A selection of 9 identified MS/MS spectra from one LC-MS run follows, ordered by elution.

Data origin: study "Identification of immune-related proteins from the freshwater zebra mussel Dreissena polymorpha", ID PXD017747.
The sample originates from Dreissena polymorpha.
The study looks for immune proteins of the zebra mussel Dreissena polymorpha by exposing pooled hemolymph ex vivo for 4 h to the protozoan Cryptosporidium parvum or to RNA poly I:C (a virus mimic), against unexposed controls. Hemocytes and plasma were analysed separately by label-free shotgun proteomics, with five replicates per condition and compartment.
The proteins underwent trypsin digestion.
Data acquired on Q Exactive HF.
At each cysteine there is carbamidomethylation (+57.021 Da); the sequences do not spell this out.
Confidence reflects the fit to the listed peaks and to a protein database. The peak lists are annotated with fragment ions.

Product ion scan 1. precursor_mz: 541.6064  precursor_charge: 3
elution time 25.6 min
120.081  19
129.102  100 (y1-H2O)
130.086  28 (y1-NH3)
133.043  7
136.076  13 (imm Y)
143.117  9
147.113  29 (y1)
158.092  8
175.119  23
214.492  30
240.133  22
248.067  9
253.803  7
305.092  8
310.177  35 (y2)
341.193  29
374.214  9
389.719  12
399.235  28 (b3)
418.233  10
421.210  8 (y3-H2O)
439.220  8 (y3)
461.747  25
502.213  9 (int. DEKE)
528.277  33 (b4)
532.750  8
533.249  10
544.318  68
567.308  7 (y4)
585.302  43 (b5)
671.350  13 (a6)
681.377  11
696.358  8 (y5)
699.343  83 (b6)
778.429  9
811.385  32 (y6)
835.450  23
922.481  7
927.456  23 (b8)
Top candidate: RLEEGNLDEKEYK
Conf.: high, 99%

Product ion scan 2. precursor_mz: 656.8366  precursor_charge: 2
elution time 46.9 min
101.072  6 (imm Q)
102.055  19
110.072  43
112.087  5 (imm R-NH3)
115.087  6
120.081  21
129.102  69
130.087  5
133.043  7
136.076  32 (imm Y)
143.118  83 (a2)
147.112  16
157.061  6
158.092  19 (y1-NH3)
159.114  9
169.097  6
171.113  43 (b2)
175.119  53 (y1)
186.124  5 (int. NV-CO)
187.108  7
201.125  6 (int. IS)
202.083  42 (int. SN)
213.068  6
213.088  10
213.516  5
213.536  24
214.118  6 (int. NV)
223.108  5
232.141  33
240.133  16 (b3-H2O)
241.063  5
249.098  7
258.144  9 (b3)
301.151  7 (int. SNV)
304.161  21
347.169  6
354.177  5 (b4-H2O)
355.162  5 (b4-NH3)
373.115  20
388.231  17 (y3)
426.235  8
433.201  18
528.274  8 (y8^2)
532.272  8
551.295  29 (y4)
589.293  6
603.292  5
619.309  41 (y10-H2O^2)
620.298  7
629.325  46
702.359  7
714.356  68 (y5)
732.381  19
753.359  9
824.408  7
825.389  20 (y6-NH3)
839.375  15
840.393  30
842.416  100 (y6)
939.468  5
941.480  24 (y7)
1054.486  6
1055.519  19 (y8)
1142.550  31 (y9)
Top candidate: GISNVQYYNVR
Conf.: high, 99%

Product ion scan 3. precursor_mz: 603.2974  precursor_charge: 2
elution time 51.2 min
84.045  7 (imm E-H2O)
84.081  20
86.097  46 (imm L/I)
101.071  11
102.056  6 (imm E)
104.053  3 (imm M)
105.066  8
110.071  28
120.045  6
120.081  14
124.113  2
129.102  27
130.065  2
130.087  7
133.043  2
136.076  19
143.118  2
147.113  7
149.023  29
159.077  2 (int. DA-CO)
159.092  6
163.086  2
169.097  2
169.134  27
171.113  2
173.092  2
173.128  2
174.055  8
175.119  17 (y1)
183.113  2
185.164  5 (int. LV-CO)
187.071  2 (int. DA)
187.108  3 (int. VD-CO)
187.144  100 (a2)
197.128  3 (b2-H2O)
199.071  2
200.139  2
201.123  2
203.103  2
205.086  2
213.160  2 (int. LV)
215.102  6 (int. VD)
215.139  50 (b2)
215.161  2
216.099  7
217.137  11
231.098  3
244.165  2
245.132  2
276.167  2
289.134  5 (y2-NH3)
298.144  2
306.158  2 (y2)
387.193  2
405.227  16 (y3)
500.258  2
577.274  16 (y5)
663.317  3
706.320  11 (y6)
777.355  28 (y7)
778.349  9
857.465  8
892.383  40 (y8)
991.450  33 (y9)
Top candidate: TLVDAEGDVMR
Conf.: high, 99%

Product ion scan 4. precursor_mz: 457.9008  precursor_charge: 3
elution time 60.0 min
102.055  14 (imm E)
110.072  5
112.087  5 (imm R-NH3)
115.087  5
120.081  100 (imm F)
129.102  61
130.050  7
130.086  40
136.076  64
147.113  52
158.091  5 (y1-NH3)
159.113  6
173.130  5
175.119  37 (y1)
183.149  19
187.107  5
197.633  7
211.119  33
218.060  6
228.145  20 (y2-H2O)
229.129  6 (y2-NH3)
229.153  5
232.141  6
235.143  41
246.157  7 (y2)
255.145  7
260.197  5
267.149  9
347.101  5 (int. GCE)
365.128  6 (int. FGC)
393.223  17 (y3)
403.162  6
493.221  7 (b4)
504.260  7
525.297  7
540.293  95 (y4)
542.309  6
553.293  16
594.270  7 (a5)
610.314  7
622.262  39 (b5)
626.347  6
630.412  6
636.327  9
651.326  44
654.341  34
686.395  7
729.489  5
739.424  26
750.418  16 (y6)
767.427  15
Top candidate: KFGCEPIFFAR
Conf.: high, 99%

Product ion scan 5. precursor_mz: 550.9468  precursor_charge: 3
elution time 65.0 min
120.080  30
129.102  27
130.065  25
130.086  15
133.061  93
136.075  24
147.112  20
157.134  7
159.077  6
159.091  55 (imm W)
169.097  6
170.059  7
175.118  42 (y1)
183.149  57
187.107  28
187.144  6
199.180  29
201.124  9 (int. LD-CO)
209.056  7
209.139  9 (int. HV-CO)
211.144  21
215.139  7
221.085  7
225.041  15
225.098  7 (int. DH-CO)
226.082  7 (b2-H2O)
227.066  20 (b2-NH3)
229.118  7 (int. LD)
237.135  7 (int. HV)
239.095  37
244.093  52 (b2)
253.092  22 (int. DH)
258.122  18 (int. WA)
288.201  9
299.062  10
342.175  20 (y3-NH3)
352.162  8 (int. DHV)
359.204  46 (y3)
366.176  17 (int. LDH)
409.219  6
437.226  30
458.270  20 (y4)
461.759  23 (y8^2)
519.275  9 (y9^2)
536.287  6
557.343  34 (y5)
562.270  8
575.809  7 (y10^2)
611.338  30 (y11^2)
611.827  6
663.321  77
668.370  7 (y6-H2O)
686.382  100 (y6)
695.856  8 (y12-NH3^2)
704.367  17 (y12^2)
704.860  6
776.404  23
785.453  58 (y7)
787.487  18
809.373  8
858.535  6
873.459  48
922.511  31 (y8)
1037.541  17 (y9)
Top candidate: DQWALDHVEVVPSR
Conf.: high, 99%

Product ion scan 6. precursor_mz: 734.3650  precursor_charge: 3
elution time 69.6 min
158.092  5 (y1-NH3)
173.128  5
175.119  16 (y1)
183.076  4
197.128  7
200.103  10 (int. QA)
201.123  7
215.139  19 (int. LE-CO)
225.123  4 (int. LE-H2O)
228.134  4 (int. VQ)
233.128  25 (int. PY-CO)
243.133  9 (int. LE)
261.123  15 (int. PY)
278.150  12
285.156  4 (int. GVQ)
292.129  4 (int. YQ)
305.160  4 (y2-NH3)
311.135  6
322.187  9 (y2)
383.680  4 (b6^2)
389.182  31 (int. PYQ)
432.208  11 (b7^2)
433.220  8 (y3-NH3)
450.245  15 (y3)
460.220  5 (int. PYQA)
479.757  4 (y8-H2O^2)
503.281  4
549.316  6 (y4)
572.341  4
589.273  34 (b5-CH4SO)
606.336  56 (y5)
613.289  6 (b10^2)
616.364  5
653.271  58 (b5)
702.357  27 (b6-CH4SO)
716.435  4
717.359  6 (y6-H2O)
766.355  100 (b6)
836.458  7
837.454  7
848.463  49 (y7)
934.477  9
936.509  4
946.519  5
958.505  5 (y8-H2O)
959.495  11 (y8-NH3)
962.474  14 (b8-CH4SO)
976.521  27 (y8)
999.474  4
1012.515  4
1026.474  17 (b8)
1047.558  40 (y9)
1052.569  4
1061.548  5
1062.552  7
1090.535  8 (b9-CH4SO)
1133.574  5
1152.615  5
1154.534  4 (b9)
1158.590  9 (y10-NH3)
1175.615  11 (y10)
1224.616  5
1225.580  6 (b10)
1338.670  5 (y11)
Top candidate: RM[Oxidation]AYDLPYQAQLEGVQFR
Conf.: high, 99%

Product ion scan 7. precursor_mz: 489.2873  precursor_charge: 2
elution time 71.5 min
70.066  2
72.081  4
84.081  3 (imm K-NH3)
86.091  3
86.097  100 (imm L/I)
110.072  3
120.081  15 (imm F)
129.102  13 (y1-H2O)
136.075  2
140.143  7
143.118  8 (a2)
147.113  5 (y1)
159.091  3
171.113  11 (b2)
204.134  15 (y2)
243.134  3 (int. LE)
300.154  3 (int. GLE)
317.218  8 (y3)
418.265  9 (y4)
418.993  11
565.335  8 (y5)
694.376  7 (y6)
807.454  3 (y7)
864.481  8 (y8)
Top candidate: LGLEFTIGK
Conf.: high, 99%

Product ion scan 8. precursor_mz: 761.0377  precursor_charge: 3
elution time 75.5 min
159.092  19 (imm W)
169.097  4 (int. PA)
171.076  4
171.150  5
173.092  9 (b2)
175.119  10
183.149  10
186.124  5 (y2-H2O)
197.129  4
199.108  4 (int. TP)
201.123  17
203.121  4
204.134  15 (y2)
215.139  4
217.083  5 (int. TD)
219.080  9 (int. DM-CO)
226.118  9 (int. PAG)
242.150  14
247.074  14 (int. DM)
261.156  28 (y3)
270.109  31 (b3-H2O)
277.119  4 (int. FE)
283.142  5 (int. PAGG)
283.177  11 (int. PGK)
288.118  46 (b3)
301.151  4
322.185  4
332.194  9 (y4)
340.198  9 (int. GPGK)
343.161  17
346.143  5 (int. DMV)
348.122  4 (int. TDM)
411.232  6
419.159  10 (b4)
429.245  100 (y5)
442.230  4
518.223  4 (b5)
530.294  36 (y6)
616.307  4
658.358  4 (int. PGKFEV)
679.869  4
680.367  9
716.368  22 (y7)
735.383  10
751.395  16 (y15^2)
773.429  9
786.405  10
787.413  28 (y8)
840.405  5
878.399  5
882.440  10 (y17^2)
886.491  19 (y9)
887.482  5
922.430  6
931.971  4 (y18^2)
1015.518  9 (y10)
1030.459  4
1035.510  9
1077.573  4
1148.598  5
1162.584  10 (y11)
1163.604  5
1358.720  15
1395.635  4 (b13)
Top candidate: ATDMVFDGPGKFEVAWTPAGGK
Conf.: high, 99%

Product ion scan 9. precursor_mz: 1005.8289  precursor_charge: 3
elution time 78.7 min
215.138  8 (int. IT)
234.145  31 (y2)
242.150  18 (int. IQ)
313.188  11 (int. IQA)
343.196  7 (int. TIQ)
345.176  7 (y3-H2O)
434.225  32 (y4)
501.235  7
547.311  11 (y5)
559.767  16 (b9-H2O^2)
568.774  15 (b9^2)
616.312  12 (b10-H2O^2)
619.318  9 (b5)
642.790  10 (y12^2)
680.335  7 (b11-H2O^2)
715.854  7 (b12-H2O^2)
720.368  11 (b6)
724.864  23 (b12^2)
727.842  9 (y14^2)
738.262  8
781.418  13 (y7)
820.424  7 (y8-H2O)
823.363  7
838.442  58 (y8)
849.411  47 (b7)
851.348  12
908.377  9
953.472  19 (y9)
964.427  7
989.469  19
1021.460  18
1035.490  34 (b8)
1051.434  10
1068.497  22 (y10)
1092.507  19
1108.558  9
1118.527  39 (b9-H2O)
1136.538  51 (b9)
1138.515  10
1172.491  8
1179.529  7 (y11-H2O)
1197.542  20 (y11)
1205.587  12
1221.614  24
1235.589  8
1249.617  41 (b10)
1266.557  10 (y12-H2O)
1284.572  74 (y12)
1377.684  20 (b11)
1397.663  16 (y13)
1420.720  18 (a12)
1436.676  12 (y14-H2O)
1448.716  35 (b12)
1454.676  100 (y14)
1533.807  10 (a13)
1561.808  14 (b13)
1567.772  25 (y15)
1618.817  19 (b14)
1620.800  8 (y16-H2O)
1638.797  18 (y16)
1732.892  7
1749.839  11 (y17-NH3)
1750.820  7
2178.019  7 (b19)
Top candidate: FRDSITEWTIQAIGISEDDGPHIAESK
Conf.: high, 99%